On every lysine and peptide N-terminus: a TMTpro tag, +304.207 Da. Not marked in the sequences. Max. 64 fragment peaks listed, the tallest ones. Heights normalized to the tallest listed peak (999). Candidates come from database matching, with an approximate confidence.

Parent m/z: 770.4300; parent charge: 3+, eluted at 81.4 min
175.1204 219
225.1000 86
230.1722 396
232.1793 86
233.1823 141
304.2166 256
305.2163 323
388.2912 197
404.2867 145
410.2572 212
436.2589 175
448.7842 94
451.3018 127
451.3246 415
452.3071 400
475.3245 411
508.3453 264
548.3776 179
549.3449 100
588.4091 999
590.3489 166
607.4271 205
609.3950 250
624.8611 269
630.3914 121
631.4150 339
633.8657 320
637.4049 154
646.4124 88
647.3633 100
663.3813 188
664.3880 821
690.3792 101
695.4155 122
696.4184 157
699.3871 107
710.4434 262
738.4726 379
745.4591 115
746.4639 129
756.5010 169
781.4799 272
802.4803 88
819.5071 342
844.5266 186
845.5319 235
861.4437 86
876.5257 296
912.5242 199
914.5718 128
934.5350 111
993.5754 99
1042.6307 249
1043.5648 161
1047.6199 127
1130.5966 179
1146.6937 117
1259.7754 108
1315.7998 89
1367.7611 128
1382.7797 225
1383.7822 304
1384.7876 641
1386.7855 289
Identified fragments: 451.3246 (y1); 508.3453 (y2); 609.3950 (y3); 710.4434 (y4); 781.4799 (y5); 912.5242 (y6); 1043.5648 (y7); 1130.5966 (y8); 861.4437 (y14++); 475.3245 (b2); 588.4091 (b3); 756.5010 (b5); 914.5718 (b7); 1042.6307 (b8); 590.3489 (b9++); 633.8657 (b10++); 699.3871 (b11++); 624.8611 (b10-H2O++); 690.3792 (b11-H2O++); 305.2163 (intact tag)
Plausible peptides:
1. GLIPAGTQHSMMATTGK, probability 99%
Formula: C87[13C]14H171N23[15N]4O29S2
Theoretical neutral mass: 2308.2529 Da
Precursor mass error: +6.6 ppm
Share of listed intensity explained: 37%
Backbone bonds with an ion: 13 of 16
Protein match: Protein PRRC2C (Prrc2c, Q3TLH4)
Protein's organism: Mus musculus
Measured neutral mass: 2308.268 Da
Stretches of unproven order: G1-L2, P4-A5, G6-T7

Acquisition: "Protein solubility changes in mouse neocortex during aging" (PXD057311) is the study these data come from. The origin of the sample is Mus musculus. Sample details: run type: fraction series; material: neocortex; fraction: basic pH fraction 20. Enzyme: trypsin. MS instrument: Orbitrap Exploris 480 | fragmentation: HCD.